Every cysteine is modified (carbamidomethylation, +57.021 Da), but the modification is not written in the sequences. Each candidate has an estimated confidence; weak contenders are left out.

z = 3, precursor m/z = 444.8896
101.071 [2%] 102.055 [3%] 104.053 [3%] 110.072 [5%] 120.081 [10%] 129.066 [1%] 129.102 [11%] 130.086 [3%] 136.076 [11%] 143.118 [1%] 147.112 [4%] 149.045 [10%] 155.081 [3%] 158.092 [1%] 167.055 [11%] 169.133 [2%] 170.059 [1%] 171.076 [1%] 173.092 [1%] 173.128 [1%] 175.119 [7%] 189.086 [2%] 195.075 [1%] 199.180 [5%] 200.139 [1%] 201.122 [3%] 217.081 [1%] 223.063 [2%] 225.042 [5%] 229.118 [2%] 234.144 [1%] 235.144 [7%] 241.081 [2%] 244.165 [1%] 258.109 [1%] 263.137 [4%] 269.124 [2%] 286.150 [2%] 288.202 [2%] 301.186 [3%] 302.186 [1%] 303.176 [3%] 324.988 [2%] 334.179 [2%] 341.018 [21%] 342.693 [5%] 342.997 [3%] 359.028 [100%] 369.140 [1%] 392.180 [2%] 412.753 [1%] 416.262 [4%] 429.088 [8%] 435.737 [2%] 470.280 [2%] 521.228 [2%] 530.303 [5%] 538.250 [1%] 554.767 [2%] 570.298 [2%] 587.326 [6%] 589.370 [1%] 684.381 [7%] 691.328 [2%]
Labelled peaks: {"imm Q": 101.071, "imm E": 102.055, "imm Y": 136.076, "y1-NH3": 158.092, "y1": 175.119, "a2": 235.144, "b2": 263.137, "int(PGN)": 269.124, "y2-NH3": 286.150, "y2": 303.176, "y6-NH3^2": 334.179, "y6^2": 342.693, "b3": 392.180, "y3": 416.262, "b4": 521.228, "y4": 530.303, "y5-NH3": 570.298, "y5": 587.326, "y6": 684.381}
Top hit: YVEEQPGNLQR
Confidence in the match: 0.99
Other possibilities: none close
Modifications: none; Molecular formula: C57H89N17O20; Calculated monoisotopic mass: 1331.6470 Da; Precursor error: -0.0 ppm; Backbone bonds with an ion: 9 of 10; Source protein: MICOS complex subunit Mic27 (Apool, Q78IK4); Location: 53-63; Order not fixed by the main ion series: Y1-V2

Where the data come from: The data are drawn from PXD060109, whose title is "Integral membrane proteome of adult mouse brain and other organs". Source organism: Mus musculus. Sample conditions: genotype: wild type; material: spleen; extract: integral membrane fraction (carbonate-extracted); time: adult. Proteolysis was carried out with trypsin.